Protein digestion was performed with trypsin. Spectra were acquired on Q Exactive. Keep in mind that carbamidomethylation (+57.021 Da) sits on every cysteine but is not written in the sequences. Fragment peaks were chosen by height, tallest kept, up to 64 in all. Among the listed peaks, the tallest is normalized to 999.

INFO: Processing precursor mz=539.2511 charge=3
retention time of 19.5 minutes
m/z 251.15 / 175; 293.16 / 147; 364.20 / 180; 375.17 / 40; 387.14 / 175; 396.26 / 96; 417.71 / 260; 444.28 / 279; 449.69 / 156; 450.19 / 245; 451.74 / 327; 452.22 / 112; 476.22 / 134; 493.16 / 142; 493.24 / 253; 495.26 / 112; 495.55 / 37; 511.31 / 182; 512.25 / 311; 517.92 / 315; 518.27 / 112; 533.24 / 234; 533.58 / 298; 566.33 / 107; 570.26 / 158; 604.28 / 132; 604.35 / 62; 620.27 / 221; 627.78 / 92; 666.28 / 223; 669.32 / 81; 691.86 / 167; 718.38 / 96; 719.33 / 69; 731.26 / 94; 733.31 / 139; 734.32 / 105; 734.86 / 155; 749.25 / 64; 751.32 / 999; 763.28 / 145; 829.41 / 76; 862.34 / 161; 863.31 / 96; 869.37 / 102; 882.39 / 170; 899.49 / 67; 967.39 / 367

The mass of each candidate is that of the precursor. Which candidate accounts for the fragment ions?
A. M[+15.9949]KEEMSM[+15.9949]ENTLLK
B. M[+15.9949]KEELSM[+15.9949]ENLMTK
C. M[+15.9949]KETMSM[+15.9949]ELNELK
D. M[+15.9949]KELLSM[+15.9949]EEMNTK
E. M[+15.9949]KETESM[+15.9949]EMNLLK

Candidate D. Matched fragment ions of the b and y series: 1 for A, 2 for B, 1 for C, 6 for D and 1 for E.

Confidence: very high, 99%
Explained peaks:
mz,ion
449.69,y7++
476.22,y4-NH3+
493.16,internal SM[+15.9949]EE
493.24,y4+
517.92,prec-CH4SO+++
518.27,b4+
533.24,prec-H2O+++
533.58,prec-NH3+++
604.28,y5-H2O+
627.78,b10++
718.38,b6+
734.86,y12++
967.39,y8-H2O+